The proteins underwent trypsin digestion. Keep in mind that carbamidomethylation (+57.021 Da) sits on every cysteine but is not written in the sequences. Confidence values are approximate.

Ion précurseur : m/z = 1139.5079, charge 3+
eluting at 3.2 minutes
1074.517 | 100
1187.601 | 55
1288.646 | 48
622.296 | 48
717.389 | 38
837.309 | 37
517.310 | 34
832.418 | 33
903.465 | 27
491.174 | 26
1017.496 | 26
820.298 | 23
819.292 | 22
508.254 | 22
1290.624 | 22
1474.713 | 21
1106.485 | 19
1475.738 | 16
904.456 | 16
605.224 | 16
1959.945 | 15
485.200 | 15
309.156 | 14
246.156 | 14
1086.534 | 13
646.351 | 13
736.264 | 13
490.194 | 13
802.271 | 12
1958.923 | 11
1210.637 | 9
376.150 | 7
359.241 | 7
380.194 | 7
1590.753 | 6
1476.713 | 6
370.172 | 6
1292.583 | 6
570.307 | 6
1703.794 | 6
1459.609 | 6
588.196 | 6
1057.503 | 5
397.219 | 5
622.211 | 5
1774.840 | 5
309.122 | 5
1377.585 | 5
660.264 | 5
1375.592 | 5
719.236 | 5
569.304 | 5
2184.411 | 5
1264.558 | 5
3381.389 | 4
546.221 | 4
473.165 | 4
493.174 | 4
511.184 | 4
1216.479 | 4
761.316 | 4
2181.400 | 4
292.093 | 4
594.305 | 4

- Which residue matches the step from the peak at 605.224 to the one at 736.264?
  The difference is 131.040, which corresponds to methionine (M), residue mass 131.040.

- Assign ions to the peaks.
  {"246.16": "y2", "309.12": "b3-18", "309.16": "PPN internal", "359.24": "y3", "370.17": "NPSA internal", "376.15": "PDY internal", "380.19": "PPNA internal", "473.17": "b4-17", "485.20": "PSAND internal", "490.19": "b4", "491.17": "PDYD internal", "508.25": "PPNAQ internal", "511.18": "YDMT internal", "517.31": "y5", "588.20": "b5-17", "594.31": "y12^2", "605.22": "b5", "622.30": "PPNAQN internal", "646.35": "y6", "717.39": "y7", "719.24": "b6-17", "736.26": "b6", "819.29": "b7-18", "820.30": "b7-18+i", "832.42": "y8", "837.31": "b7", "1017.50": "y10", "1074.52": "y11", "1187.60": "y12", "1288.65": "y13", "1703.79": "y16", "1774.84": "y17", "1958.92": "y19"}

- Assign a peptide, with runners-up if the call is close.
  NPDYDMTPPNAQNPSANDWTLGNADAEGTLAR (0.99)

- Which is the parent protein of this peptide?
  TonB-dependent receptor (EC547_05170, A0AB37UZX8, Helicobacter pylori), residues 430 to 461; it is shared, with other genes numbering 34.

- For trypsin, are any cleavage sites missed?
  The peptide contains none.

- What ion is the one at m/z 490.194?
  The peak at m/z 490.194 is b4: the first 4 residues (NPDY), charge 1+.